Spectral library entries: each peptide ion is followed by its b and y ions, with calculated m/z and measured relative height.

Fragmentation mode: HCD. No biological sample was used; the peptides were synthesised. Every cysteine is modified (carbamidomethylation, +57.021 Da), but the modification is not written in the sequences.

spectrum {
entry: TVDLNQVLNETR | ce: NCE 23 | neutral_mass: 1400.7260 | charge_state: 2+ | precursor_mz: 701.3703
Mass | I | Annotation
1201.617 | 74 | y10
1086.590 | 20 | y9
973.506 | 69 | y8
883.488 | 9 | b8
859.463 | 55 | y7
770.404 | 24 | b7
731.405 | 69 | y6
671.336 | 20 | b6
650.846 | 15 | y11++
632.336 | 100 | y5
601.312 | 28 | y10++
543.277 | 19 | b5
519.252 | 61 | y4
487.257 | 15 | y8++
430.235 | 5 | y7++
429.234 | 26 | b4
405.209 | 19 | y3
316.150 | 80 | b3
276.167 | 25 | y2
201.123 | 94 | b2
175.119 | 28 | y1
}

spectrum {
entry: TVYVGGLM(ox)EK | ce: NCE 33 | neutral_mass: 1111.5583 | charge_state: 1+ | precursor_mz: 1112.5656
Mass | I | Annotation
912.450 | 38 | y8
749.386 | 43 | y7
690.382 | 14 | b7
650.318 | 100 | y6
593.296 | 29 | y5
577.298 | 20 | b6
536.275 | 21 | y4
463.255 | 12 | b4
423.191 | 62 | y3
364.187 | 58 | b3
276.155 | 12 | y2
201.123 | 39 | b2
147.113 | 7 | y1
}

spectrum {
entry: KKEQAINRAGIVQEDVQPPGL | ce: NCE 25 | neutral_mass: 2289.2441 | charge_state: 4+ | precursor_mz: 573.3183
Mass | I | Annotation
954.518 | 11 | b17++
890.489 | 32 | b16++
840.955 | 58 | b15++
783.442 | 5 | b14++
720.390 | 4 | b20+++
718.920 | 15 | b13++
669.032 | 3 | b18+++
654.891 | 18 | b12++
636.681 | 17 | b17+++
605.357 | 8 | b11++
593.995 | 12 | b16+++
585.336 | 3 | b5
560.972 | 45 | b15+++
522.630 | 4 | b14+++
479.616 | 6 | b13+++
436.930 | 3 | b12+++
383.229 | 100 | y4
286.176 | 17 | y3
189.123 | 4 | y2
132.102 | 11 | y1
129.102 | 12 | b2++
}

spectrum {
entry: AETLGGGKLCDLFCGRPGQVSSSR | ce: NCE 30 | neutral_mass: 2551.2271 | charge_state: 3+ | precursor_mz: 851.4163
Mass | I | Annotation
1450.722 | 2 | y13
1176.581 | 14 | y22++
1126.057 | 19 | y21++
1102.533 | 6 | b21++
1102.520 | 6 | b11
1069.515 | 100 | y20++
1041.004 | 29 | y19++
1012.494 | 20 | y18++
983.983 | 11 | y17++
919.935 | 40 | y16++
868.416 | 3 | b16++
863.393 | 30 | y15++
827.462 | 4 | b9
817.416 | 14 | y8
783.378 | 9 | y14++
725.865 | 44 | y13++
669.323 | 5 | y12++
595.788 | 3 | y11++
586.283 | 2 | b7
515.773 | 3 | y10++
472.240 | 2 | b5
436.215 | 2 | y4
415.219 | 2 | b4
409.212 | 2 | y8++
302.135 | 44 | b3
201.087 | 34 | b2
175.119 | 6 | y1
}

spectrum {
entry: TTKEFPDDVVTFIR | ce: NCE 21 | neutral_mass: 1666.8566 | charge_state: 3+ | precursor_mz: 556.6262
Mass | I | Annotation
1033.484 | 30 | b9
934.415 | 47 | b8
849.483 | 3 | y7
819.388 | 3 | b7
783.912 | 2 | y13++
734.456 | 6 | y6
733.388 | 2 | y12++
635.388 | 87 | y5
617.304 | 8 | b11++
607.309 | 10 | b5
566.780 | 18 | b10++
536.319 | 100 | y4
531.285 | 9 | y9++
517.245 | 45 | b9++
467.711 | 34 | b8++
435.271 | 24 | y3
410.198 | 5 | b7++
367.732 | 2 | y6++
318.197 | 14 | y5++
288.203 | 3 | y2
268.663 | 3 | y4++
203.103 | 3 | b2
175.119 | 4 | y1
}

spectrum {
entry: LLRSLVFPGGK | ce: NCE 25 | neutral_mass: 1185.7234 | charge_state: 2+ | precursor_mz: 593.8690
Mass | I | Annotation
1040.625 | 11 | b10
983.604 | 11 | b9
829.529 | 100 | b7
804.461 | 4 | y8
682.461 | 34 | b6
604.345 | 4 | y6
505.277 | 21 | y5
358.208 | 93 | y4
261.156 | 6 | y3
227.175 | 34 | b2
204.134 | 15 | y2
147.113 | 23 | y1
}

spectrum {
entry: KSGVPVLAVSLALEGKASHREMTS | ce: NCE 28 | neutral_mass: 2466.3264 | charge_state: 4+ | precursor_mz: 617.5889
Mass | I | Annotation
950.501 | 14 | y18++
938.567 | 7 | b10
918.410 | 4 | y8
893.959 | 30 | y17++
858.441 | 61 | y16++
851.535 | 10 | b9
808.907 | 100 | y15++
788.102 | 5 | b23+++
780.418 | 6 | y23+++
765.391 | 36 | y14++
754.419 | 3 | b22+++
752.466 | 39 | b8
708.849 | 67 | y13++
699.377 | 10 | y20+++
681.429 | 26 | b7
673.330 | 33 | y12++
616.788 | 3 | y11++
596.309 | 5 | y17+++
572.630 | 11 | y16+++
568.345 | 40 | b6
552.267 | 9 | y10++
539.607 | 10 | y15+++
469.787 | 5 | b10++
469.277 | 7 | b5
426.271 | 4 | b9++
376.737 | 20 | b8++
372.224 | 14 | b4
341.218 | 13 | b7++
284.676 | 3 | b6++
106.050 | 17 | y1
104.052 | 6 | imm(M)
}

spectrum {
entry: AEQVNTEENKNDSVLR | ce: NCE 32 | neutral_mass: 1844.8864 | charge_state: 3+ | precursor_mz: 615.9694
Mass | I | Annotation
1418.687 | 9 | y12
1304.644 | 7 | y11
1203.596 | 10 | y10
1074.554 | 19 | y9
945.511 | 21 | y8
887.932 | 3 | y15++
836.395 | 2 | b15++
823.411 | 42 | y14++
759.381 | 77 | y13++
709.847 | 100 | y12++
703.373 | 49 | y6
652.826 | 47 | y11++
602.302 | 20 | y10++
589.330 | 22 | y5
537.781 | 11 | y9++
474.303 | 35 | y4
473.259 | 8 | y8++
428.214 | 5 | b4
416.238 | 4 | y7++
387.271 | 5 | y3
329.146 | 42 | b3
288.203 | 12 | y2
201.087 | 53 | b2
175.119 | 30 | y1
}

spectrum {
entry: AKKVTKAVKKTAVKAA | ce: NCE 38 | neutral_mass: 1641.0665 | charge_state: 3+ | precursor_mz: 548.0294
Mass | I | Annotation
986.636 | 17 | y10
826.551 | 42 | b8
816.530 | 16 | y8
727.482 | 23 | b7
721.974 | 76 | y14++
688.435 | 34 | y7
677.451 | 100 | b13++
657.927 | 47 | y13++
656.445 | 38 | b6
627.916 | 24 | b12++
608.393 | 41 | y12++
592.398 | 12 | b11++
560.340 | 22 | y6
557.869 | 14 | y11++
541.874 | 16 | b10++
528.350 | 85 | b5
427.303 | 34 | b4
413.779 | 10 | b8++
388.255 | 14 | y4
344.721 | 11 | y7++
328.234 | 19 | b3
289.187 | 57 | y3
230.150 | 32 | y5++
200.139 | 78 | b2
161.092 | 53 | y2
}

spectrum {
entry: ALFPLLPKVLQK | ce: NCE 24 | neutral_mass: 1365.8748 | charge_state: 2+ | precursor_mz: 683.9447
Mass | I | Annotation
1220.776 | 3 | b11
1182.761 | 3 | y10
1092.718 | 2 | b10
1035.693 | 47 | y9
979.634 | 1 | b9
938.640 | 5 | y8
825.556 | 6 | y7
712.472 | 23 | y6
655.418 | 10 | b6
648.426 | 2 | y11++
610.892 | 1 | b11++
591.884 | 64 | y10++
542.334 | 3 | b5
518.350 | 100 | y9++
429.250 | 1 | b4
413.281 | 1 | y7++
388.255 | 2 | y3
332.197 | 12 | b3
275.171 | 2 | y2
185.128 | 11 | b2
147.113 | 3 | y1
}

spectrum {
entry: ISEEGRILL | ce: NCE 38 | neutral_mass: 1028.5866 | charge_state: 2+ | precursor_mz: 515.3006
Mass | I | Annotation
916.510 | 100 | y8
898.499 | 10 | b8
829.478 | 39 | y7
785.415 | 8 | b7
700.435 | 39 | y6
672.331 | 15 | b6
571.393 | 32 | y5
458.759 | 7 | y8++
201.123 | 17 | b2
132.102 | 37 | y1
}

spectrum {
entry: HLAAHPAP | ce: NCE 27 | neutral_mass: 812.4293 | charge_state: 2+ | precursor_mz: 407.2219
Mass | I | Annotation
530.283 | 100 | b5
421.219 | 15 | y4
349.690 | 39 | b7++
314.172 | 24 | b6++
284.160 | 20 | y3
265.645 | 42 | b5++
251.150 | 18 | b2
116.071 | 29 | y1
}

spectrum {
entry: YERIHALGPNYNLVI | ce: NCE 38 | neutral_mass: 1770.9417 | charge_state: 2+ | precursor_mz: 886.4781
Mass | I | Annotation
1428.702 | 15 | b12
1151.596 | 20 | b10
940.500 | 73 | b8
883.478 | 100 | b7
771.397 | 21 | b13++
770.394 | 56 | b6
714.855 | 49 | b12++
699.357 | 64 | b5
657.833 | 39 | b11++
576.301 | 95 | b10++
562.298 | 40 | b4
519.280 | 11 | b9++
470.754 | 36 | b8++
449.214 | 34 | b3
442.243 | 10 | b7++
231.170 | 7 | y2
}